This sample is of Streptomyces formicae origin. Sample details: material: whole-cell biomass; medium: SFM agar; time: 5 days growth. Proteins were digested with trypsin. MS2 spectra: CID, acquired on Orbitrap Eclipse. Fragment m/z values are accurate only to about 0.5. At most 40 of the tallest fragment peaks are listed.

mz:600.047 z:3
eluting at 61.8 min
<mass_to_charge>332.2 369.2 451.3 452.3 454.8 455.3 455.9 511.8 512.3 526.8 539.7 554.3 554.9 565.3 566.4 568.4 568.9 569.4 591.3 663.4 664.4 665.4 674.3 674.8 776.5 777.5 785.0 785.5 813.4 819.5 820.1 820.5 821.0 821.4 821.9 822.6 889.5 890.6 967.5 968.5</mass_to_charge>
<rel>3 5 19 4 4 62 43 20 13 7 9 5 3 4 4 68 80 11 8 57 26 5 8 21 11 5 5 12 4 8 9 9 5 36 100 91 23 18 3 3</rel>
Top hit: (tmtpro)-K(tmtpro)GDILPDK(tmtpro)
Conf.: very strong
PTMs: a TMTpro tag on the N-terminus, a TMTpro tag on K1 and a TMTpro tag on K8 | Elemental formula: C63[13C]21H143N13[15N]6O22 | Calculated mass: 1797.1182 Da | Backbone bonds with an ion: 6 of 7 | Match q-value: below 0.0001 | Order taken from the database: G2-D3
Peaks accounted for: {"332.2": "y3++", "369.2": "b1++", "451.3": "y1", "452.3": "y1 M+1", "455.3": "b3++", "511.8": "b4++", "566.4": "y2", "568.4": "b5++", "663.4": "y3", "664.4": "y3 M+1", "674.8": "b7++", "776.5": "y4", "889.5": "y5"}